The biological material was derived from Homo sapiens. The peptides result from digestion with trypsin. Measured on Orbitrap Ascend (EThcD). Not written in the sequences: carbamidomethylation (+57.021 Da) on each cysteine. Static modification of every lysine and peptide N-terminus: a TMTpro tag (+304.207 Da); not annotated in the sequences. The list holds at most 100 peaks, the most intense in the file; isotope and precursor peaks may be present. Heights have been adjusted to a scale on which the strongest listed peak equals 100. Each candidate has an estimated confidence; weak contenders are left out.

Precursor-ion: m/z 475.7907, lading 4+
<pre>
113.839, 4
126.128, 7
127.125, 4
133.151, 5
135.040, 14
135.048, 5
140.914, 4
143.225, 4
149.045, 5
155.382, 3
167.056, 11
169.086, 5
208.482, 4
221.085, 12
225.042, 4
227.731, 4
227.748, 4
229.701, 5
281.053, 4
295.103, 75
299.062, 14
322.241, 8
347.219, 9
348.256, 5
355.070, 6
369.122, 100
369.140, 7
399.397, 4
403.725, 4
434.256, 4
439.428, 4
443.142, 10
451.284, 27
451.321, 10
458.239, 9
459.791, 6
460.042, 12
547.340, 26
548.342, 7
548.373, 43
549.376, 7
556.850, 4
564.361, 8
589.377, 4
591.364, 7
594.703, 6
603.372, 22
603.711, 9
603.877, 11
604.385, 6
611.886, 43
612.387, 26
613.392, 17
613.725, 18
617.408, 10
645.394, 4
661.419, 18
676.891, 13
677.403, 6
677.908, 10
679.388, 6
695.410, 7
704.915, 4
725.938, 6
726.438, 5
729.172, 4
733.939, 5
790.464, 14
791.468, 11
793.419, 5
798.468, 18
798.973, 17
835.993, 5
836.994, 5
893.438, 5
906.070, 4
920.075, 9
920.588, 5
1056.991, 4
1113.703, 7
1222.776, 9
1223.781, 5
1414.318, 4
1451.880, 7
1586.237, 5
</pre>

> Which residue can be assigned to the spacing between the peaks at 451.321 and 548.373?
Taking the difference yields 97.052, in agreement with proline (P), residue mass 97.053.

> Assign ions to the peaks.
451.32 y1, 548.37 y2, 695.41 y3, 677.40 y6^2, 733.94 y7^2, 679.39 z3, 725.94 z7^2, 434.26 b1, 547.34 b2, 603.37 b5^2, 676.89 b6^2, 451.28 c1, 564.36 c2, 661.42 c3, 790.46 c4, 1222.78 c5, 611.89 c5^2, 1451.88 z7+1, 459.79 precursor-64^4, 126.13 reporter ion, 127.13 reporter ion, 133.15 reporter ion, 460.04 precursor-64^4 isotope, 548.34 b2 isotope, 549.38 y2 isotope, 603.88 b5^2 isotope, 612.39 c5^2 isotope, 726.44 z7^2 isotope, 791.47 c4 isotope, 1223.78 c5 isotope

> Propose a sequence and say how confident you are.
ELPEKM[Oxidation]PK (0.99)

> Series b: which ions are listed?
b1, b2, b5 and b6.